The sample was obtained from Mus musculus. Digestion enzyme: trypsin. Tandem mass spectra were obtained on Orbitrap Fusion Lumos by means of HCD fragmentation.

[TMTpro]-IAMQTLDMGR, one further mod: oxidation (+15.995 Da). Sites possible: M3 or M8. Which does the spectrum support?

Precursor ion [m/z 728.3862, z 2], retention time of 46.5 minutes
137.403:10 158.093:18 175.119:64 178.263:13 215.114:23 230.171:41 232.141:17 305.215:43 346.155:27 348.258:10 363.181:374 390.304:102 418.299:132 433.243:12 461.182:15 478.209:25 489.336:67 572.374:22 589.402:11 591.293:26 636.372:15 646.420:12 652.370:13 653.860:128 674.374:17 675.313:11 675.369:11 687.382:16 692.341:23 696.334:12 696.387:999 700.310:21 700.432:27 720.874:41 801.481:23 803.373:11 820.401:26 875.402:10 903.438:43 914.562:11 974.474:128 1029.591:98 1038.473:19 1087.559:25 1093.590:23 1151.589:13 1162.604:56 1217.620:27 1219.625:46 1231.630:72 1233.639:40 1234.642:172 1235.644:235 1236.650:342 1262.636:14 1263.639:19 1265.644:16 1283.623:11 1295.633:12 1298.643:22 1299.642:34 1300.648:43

Ion(s) y3 at 363.181, y5 at 591.293 and y7 at 820.401: match for M3, no match for M8. The modification is on M3: [TMTpro]-IAM[Oxidation]QTLDMGR.

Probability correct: 99%
Peak assignments: 158.093 [y1-NH3]; 175.119 [y1]; 215.114 [y2-NH3]; 232.141 [y2]; 305.215 [whole tag]; 346.155 [y3-NH3]; 363.181 [y3]; 390.304 [a1]; 418.299 [b1]; 461.182 [y4-NH3]; 478.209 [y4]; 489.336 [b2]; 572.374 [b3-CH4SO]; 591.293 [y5]; 636.372 [b3]; 675.313 [y6-NH3]; 692.341 [y6]; 696.387 [precursor-CH4SO++]; 700.432 [b4-CH4SO]; 801.481 [b5-CH4SO]; 803.373 [y7-NH3]; 820.401 [y7]; 903.438 [y8-CH4SO]; 914.562 [b6-CH4SO]; 974.474 [y9-CH4SO]; 1029.591 [b7-CH4SO]; 1038.473 [y9]; 1093.590 [b7]; 1263.639 [b9-H2O]